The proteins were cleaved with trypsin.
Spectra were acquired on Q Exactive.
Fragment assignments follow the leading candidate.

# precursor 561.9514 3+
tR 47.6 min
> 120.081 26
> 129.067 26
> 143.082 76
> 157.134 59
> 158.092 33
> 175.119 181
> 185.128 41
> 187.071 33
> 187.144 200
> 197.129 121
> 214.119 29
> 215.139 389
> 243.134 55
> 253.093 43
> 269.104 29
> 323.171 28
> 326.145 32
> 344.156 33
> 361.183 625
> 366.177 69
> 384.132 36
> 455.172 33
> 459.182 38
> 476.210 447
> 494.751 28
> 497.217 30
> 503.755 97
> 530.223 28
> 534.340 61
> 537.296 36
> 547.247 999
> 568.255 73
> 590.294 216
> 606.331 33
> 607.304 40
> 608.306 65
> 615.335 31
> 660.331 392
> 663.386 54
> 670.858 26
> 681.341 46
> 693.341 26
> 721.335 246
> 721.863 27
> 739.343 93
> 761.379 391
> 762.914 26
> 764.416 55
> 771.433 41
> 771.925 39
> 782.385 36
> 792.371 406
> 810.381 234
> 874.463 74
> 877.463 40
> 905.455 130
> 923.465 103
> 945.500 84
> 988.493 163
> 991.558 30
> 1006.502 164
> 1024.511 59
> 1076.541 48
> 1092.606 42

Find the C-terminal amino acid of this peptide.
Arginine, R.

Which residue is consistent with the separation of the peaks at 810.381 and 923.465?
A gap of 113.084 fits leucine or isoleucine (L/I), residue mass 113.084.

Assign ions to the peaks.
y1: 175.119
y3: 361.183
y4: 476.210
y5: 547.247
y6: 660.331
y7: 761.379
y8: 874.463
y9: 945.500
y10: 1076.541
y11 2+: 607.304
b2: 243.134
b5: 608.306
b6: 739.343
b7: 810.381
b8: 923.465
b9: 1024.511
y1-NH3: 158.092
y3-NH3: 344.156
y4-NH3: 459.182
y5-NH3: 530.223
b5-H2O: 590.294
b7-H2O: 792.371
b8-H2O: 905.455
b9-H2O: 1006.502
b9-H2O 2+: 503.755
a2: 215.139
a7: 782.385
int(AI-CO): 157.134
int(AI): 185.128
int(AD): 187.071
int(DH): 253.093
int(HM): 269.104
int(LDH): 366.177
int(DHM): 384.132
int(DHMA): 455.172
int(LDHM): 497.217

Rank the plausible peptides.
  EILDHMAITLADGER [confident, 99%]
Probable second peptide in the scan: AAALQHTNLTEFVLR [z=3] - b2 143.082, b3 214.119, y4 534.340, y5 663.386, y8 991.558, y9 1092.606